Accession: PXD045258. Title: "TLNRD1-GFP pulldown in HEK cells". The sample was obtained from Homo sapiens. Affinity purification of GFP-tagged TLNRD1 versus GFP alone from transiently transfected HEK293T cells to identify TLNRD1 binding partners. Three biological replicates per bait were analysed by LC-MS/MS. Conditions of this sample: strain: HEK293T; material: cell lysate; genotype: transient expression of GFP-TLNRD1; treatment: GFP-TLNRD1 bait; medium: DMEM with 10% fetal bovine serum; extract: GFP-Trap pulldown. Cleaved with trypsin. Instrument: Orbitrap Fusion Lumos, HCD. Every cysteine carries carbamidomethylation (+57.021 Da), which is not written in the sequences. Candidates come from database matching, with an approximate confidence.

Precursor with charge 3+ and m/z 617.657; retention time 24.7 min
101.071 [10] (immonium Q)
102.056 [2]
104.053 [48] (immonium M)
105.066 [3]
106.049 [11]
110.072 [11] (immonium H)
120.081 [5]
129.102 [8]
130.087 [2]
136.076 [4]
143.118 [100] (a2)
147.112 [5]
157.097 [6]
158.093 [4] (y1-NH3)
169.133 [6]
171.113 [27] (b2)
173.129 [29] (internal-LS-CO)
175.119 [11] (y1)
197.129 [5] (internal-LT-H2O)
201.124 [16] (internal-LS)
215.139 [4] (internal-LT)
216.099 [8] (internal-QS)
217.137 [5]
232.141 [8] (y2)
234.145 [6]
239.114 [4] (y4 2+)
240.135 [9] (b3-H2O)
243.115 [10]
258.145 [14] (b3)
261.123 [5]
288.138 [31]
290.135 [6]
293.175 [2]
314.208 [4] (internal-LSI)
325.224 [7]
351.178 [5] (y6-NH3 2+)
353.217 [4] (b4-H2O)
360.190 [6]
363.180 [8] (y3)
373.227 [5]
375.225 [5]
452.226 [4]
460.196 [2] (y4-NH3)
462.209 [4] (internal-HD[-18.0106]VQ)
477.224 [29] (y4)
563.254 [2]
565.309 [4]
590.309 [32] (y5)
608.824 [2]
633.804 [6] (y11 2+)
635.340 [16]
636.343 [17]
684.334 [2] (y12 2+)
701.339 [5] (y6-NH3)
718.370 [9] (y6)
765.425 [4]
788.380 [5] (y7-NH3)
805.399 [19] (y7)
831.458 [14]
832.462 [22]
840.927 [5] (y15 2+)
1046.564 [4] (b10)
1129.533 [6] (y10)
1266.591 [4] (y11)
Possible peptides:
  GLSILTHD[-18.0106]VQSQLNMGR [highly likely, 85%]
  other [less likely, 15%]
Mods: dehydration on D8 | Elemental formula: C78H131N25O25S | Monoisotopic mass: 1849.9469 Da | Explained intensity: 67% | Precursor neutral mass: 1849.949 Da